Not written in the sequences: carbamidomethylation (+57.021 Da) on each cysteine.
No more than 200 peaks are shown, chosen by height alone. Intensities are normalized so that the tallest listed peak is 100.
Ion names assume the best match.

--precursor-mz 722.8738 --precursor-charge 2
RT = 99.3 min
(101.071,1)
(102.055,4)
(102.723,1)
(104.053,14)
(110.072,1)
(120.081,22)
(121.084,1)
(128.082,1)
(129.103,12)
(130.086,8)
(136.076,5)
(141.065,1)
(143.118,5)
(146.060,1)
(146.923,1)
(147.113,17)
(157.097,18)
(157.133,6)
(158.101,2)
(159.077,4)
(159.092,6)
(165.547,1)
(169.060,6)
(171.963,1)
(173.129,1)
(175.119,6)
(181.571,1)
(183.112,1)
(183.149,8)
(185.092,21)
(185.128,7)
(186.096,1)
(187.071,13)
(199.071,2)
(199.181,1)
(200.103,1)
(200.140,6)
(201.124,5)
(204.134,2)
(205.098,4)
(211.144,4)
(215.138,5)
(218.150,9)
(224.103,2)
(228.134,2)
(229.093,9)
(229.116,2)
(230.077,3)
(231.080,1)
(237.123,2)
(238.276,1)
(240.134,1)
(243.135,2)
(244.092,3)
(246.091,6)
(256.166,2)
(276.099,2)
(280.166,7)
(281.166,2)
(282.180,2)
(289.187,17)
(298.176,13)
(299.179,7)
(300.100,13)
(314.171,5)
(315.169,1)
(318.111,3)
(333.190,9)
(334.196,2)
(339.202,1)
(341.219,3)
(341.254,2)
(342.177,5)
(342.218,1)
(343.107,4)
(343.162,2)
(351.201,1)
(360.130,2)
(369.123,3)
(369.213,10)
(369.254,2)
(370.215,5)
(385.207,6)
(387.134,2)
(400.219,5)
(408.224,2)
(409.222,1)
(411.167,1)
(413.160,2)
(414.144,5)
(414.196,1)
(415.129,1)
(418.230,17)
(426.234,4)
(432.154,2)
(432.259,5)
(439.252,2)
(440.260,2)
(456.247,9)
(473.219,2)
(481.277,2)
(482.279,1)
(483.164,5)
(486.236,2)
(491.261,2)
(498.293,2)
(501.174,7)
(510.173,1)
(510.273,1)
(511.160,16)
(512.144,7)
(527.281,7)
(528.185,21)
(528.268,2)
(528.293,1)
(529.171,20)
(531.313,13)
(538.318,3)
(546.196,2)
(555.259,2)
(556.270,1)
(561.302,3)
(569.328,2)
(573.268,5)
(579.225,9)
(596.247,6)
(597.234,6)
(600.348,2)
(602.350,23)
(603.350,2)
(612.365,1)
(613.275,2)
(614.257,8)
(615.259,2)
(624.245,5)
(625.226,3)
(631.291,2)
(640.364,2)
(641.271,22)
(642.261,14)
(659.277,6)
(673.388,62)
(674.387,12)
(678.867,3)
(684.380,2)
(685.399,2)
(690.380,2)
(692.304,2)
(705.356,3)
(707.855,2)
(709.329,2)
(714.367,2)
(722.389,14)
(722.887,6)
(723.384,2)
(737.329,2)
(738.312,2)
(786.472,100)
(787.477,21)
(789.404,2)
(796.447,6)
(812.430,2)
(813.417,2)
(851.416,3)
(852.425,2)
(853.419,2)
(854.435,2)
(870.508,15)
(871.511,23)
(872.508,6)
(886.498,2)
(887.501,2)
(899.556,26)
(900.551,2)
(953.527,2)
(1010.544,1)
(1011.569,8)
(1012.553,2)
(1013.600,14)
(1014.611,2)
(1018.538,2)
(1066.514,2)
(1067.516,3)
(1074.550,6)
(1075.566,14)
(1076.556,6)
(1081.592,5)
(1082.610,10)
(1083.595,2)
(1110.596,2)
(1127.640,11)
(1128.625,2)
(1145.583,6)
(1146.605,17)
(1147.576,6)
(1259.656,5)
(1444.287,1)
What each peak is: 147.113 (y1), 218.150 (y2), 289.187 (y3), 418.230 (y4), 531.313 (y5), 602.350 (y6), 673.388 (y7), 786.472 (y8), 899.556 (y9), 1013.600 (y10), 1127.640 (y11), 187.071 (b2), 318.111 (b3), 432.154 (b4), 546.196 (b5), 659.277 (b6), 129.103 (y1-H2O), 130.086 (y1-NH3), 200.140 (y2-H2O), 201.124 (y2-NH3), 400.219 (y4-H2O), 498.293 (y10-H2O^2+), 169.060 (b2-H2O), 300.100 (b3-H2O), 414.144 (b4-H2O), 415.129 (b4-NH3), 528.185 (b5-H2O), 529.171 (b5-NH3), 641.271 (b6-H2O), 102.055 (a1), 159.077 (a2), 714.367 (prec-NH3^2+), 157.133 (int. IA-CO), 185.128 (int. IA), 215.138 (int. IE-CO), 228.134 (int. NI), 229.093 (int. NN), 243.135 (int. IE), 246.091 (int. MN), 256.166 (int. IAA), 314.171 (int. AIE), 341.219 (int. NII), 342.177 (int. NNI), 360.130 (int. MNN), 385.207 (int. AAIE), 473.219 (int. MNNI), 104.053 (M immonium), 603.350 (y6 iso1), 674.387 (y7 iso1), 787.477 (y8 iso1), 900.551 (y9 iso1), 1014.611 (y10 iso1)
Top candidate: EGMNNIIAAIEAAK, 99%
Modifications: none
Formula: C61H105N17O21S
Calculated monoisotopic mass: 1443.7392 Da
Precursor mass error: -4.2 ppm
Share of listed intensity explained: 50%
Cleavages seen: 12 of 13
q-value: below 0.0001
From protein: DNA-binding transcriptional activator EvgA (evgA, P0ACZ6)
Location: 104-117
Taxon: Escherichia coli
Order not fixed by the main ion series: E1-G2

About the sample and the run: The sample under study is from Escherichia coli. Sample conditions: strain: K-12; material: cell pellet; medium: M9 minimal medium with glucose. Enzyme: trypsin. MS instrument: Q Exactive Plus | fragmentation: HCD.